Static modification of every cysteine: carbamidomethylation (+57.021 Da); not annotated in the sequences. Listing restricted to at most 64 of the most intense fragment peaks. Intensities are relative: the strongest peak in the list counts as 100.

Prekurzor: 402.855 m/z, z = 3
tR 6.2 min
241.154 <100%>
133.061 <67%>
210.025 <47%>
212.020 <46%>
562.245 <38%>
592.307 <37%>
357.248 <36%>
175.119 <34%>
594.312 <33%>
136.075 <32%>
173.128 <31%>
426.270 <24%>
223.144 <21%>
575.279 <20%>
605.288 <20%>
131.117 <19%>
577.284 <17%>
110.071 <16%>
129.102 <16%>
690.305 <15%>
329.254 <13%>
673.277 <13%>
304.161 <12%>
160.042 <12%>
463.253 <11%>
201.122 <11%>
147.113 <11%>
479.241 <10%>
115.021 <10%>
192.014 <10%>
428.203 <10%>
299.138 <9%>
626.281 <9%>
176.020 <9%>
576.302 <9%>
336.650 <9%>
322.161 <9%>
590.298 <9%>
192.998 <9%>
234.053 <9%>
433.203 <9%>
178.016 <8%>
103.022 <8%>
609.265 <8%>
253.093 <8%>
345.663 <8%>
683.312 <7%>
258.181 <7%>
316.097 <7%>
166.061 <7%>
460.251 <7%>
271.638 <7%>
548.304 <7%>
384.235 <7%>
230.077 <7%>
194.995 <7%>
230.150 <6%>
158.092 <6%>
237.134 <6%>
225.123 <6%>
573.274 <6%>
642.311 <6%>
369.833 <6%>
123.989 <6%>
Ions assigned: 110.071 = imm. H, 158.092 = y1-NH3, 175.119 = y1, 237.134 = b2, 271.638 = y4²⁺, 322.161 = y5²⁺, 369.833 = y9³⁺, 428.203 = y7²⁺
Candidates, best first:
#1 VHDPDTHETR, good, 90%
Formula: C49H75N17O19; Intensity explained: 9%; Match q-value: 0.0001; Observed mass: 1205.543 Da; Stretches of unproven order: P4-D5, H7-T9

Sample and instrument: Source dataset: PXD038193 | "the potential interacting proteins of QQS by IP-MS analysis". Taxonomy: Arabidopsis thaliana. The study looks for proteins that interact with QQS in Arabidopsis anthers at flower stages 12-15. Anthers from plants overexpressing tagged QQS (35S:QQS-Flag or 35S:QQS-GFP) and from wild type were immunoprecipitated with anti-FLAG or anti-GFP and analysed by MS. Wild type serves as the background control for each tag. Sample conditions: material: anthers; time: flower stage 12-15; genotype: QQS overexpression (35S:QQS-Flag); extract: anti-FLAG immunoprecipitation. Digestion of the proteins employed trypsin. Instrument: LTQ (fragmentation by HCD).